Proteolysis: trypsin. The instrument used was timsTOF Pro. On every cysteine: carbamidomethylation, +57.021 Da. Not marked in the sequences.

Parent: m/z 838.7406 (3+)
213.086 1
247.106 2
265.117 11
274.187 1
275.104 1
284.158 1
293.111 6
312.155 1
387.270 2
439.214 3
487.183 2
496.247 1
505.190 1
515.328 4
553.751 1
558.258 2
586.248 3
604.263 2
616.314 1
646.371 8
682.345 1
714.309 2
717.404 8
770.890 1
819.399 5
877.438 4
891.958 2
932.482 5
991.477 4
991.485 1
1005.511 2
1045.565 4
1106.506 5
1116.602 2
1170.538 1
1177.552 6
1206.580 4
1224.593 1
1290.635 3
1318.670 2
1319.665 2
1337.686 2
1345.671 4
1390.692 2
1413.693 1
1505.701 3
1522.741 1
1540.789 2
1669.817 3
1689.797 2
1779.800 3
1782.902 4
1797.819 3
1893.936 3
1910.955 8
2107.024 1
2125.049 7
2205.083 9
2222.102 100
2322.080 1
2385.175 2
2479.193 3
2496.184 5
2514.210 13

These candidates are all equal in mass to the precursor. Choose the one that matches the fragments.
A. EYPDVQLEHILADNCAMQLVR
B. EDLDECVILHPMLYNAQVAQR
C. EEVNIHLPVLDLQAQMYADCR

Choice A (EYPDVQLEHILADNCAMQLVR). Matched fragment ions of the b and y series: 31 for A, 4 for B and 3 for C.

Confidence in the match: 0.99
Peak annotations: {"213.086": "internal-PD", "265.117": "a2", "274.187": "y2", "275.104": "b2-H2O", "293.111": "b2", "312.155": "internal-PDV", "387.270": "y3", "439.214": "y7²⁺", "487.183": "b4-H2O", "496.247": "y8²⁺", "505.190": "b4", "515.328": "y4", "553.751": "y9²⁺", "586.248": "b5-H2O", "604.263": "b5", "646.371": "y5", "682.345": "internal-PDVQLE", "714.309": "b6-H2O", "717.404": "y6", "770.890": "y13²⁺", "819.399": "b14²⁺", "877.438": "y7", "891.958": "y15²⁺", "991.477": "y8", "1005.511": "y17²⁺", "1106.506": "y9", "1170.538": "b20²⁺", "1177.552": "y10", "1206.580": "b10-H2O", "1224.593": "b10", "1290.635": "y11", "1319.665": "b11-H2O", "1337.686": "b11", "1390.692": "b12-H2O", "1505.701": "b13-H2O", "1522.741": "y13-H2O", "1540.789": "y13", "1669.817": "y14", "1779.800": "b15-H2O", "1782.902": "y15", "1797.819": "b15", "1893.936": "y16-NH3", "1910.955": "y16", "2107.024": "y18-H2O", "2125.049": "y18", "2205.083": "y19-NH3", "2222.102": "y19", "2322.080": "b20-H2O", "2385.175": "y20", "2514.210": "precursor"}